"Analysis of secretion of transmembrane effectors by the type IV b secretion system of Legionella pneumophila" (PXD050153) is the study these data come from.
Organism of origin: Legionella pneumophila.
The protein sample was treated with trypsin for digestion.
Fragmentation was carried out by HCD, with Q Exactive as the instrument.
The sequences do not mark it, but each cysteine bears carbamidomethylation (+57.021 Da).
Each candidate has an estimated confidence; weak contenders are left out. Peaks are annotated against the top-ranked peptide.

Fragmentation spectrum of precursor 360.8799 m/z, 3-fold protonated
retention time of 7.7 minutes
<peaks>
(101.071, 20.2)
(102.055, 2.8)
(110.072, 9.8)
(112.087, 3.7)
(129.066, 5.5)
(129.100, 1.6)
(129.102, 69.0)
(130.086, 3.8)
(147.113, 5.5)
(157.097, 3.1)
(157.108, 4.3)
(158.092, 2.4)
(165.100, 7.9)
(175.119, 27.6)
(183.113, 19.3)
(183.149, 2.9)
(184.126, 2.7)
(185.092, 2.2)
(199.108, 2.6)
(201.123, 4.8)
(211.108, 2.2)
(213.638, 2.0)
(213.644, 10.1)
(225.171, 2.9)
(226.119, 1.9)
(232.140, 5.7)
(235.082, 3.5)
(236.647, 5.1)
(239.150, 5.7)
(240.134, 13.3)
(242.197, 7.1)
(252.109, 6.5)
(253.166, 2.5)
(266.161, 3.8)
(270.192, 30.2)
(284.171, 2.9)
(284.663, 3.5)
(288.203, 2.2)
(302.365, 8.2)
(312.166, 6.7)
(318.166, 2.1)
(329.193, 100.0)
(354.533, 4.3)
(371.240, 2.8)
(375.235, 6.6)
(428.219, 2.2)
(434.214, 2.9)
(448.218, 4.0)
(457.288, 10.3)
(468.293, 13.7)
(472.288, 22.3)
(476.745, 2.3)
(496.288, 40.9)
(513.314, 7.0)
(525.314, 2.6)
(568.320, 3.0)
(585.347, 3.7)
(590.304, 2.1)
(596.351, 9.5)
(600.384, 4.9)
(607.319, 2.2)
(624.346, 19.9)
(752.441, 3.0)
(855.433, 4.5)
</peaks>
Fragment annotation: imm Q = 101.071 | imm E = 102.055 | imm R-NH3 = 112.087 | y1-H2O+ = 157.108 | y1-NH3+ = 158.092 | y3++ = 165.100 | y1+ = 175.119 | b3++ = 184.126 | y2+ = 232.140 | b4-NH3++ = 240.134 | a2+ = 242.197 | b2-NH3+ = 253.166 | b2+ = 270.192 | y5-NH3++ = 284.663 | y3-NH3+ = 312.166 | y3+ = 329.193 | y4+ = 457.288 | a4+ = 468.293 | b4+ = 496.288 | y5-NH3+ = 568.320 | y5+ = 585.347 | a5+ = 596.351 | b5-NH3+ = 607.319 | b5+ = 624.346 | b6+ = 752.441
Best match: RLPEQKPGR
Conf.: 99%
Modifications: none
Molecular formula: C46H81N17O13
Precursor mass error: -1.9 ppm
Bond coverage: 7 of 8
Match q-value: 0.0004
Protein: Signal peptidase I (lepB-1, Q5ZUD3)
Position in protein: 38-46
Observed mass: 1079.618 Da